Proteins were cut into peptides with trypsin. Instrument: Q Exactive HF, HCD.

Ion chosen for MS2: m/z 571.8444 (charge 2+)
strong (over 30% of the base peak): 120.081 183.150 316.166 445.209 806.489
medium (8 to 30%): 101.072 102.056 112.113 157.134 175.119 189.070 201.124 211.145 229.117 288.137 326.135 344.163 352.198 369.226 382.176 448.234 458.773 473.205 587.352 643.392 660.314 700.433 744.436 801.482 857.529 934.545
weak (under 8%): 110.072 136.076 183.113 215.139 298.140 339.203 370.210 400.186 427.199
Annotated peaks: 587.352 = y6, 700.433 = y7 +L, 801.482 = y8 +T, 229.117 = b2 +ID, 201.124 = a2, 101.072 = imm. Q
Suggested sequence: IDLTLAQAVAK (confidence 80%)
Neutral mass: 1141.674 Da